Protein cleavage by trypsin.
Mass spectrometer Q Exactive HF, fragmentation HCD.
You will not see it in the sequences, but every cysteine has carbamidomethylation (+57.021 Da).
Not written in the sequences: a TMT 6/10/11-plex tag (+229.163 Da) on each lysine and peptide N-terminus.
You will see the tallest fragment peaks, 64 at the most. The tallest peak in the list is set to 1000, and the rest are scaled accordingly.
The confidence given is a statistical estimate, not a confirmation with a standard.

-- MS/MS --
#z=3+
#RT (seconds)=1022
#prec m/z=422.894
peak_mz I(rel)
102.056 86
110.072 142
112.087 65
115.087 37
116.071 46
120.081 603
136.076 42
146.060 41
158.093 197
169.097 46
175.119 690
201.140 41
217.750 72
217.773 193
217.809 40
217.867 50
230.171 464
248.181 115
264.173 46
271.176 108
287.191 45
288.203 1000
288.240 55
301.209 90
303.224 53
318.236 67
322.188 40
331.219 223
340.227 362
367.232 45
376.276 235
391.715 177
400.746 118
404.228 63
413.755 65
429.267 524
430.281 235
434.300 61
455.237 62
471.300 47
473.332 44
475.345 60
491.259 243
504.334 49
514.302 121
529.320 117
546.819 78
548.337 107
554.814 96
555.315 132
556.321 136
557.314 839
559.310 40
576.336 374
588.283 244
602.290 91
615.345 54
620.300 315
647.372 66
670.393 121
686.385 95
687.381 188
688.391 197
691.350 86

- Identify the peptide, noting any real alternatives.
  * AQFAESTQR: 99%

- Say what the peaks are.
  immonium E at 102.056, immonium R-NH3 at 112.087, immonium F at 120.081, y1-NH3 at 158.093, y1 at 175.119, tag ion at 230.171, b1 at 301.209, y3 at 404.228, b2 at 429.267, y4 at 491.259, a3 at 548.337, b3-NH3 at 559.310, b3 at 576.336, y5-H2O at 602.290, y5 at 620.300, b4 at 647.372

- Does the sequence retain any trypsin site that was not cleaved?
  Missed sites: 0.

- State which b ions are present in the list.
  b1, b2, b3 and b4.

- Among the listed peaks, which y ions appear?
  y1, y3, y4 and y5.

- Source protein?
  E3 UFM1-protein ligase 1 (Ufl1, B2GV24), residues 18 to 26.